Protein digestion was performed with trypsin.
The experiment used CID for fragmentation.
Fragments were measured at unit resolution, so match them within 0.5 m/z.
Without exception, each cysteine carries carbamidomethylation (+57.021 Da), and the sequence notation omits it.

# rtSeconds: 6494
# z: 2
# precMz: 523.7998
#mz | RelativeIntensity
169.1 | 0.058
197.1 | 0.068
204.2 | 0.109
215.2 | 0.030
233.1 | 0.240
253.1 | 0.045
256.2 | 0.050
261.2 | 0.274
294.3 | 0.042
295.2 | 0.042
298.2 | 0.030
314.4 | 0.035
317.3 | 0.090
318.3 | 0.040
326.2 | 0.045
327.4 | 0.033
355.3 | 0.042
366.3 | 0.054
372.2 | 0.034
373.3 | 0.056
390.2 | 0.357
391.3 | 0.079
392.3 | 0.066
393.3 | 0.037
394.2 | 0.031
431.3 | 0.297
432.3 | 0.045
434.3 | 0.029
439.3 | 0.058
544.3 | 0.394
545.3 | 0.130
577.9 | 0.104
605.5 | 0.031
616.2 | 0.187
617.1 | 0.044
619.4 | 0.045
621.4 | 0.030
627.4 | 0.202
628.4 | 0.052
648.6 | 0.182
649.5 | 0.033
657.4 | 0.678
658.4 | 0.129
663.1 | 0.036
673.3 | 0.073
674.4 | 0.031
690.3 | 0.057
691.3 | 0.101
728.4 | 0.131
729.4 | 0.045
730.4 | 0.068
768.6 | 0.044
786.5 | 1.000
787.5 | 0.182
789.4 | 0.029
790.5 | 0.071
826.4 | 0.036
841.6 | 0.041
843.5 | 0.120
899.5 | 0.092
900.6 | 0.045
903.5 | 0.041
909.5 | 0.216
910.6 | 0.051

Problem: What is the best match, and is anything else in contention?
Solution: M[+15.9949]LELLNIGK 0.99

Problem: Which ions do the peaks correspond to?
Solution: y2 = 204.2, a2 = 233.1, b2 = 261.2, y3 = 317.3, b3-18 = 372.2, b3 = 390.2, b3+i = 391.3, y4 = 431.3, y4+i = 432.3, y5 = 544.3, y5+i = 545.3, b5 = 616.2, b5+i = 617.1, y6 = 657.4, y6+i = 658.4, b6 = 730.4, y7 = 786.5, y7+i = 787.5, b7-17 = 826.4, b7 = 843.5, y8 = 899.5